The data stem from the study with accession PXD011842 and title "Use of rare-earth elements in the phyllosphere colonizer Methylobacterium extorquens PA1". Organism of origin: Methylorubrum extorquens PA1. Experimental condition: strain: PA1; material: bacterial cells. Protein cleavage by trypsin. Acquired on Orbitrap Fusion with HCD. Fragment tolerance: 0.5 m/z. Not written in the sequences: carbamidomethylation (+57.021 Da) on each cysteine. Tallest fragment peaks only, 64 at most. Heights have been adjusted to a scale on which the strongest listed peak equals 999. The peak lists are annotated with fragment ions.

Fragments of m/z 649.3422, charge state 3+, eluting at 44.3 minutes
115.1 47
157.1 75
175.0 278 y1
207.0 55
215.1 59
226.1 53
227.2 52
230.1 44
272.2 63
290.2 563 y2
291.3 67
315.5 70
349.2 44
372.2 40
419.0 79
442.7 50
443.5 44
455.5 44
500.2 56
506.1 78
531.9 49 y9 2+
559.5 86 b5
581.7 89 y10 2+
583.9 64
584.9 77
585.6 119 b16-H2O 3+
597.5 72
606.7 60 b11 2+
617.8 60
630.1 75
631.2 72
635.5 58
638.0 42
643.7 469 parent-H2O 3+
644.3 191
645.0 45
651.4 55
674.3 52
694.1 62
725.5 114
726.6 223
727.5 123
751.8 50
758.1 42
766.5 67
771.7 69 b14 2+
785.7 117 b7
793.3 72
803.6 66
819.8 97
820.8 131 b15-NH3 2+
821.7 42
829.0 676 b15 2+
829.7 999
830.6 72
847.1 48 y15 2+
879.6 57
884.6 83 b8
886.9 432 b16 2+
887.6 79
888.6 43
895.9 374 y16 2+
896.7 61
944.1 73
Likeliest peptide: RPAAYPEVLLTSSRDDR
Probability correct: 0.99
Mods: none
Formula: C83H136N26O28
Calculated mass: 1945.0017 Da
Precursor mass error: +1.6 ppm
Protein match: Probable GTP-binding protein EngB (engB, A0A1S1P049)
Residues: 185-201
Measured neutral mass: 1945.005 Da
Residues whose order the peaks leave open: A3-Y5, P6-E7, L9-T11, S12-R14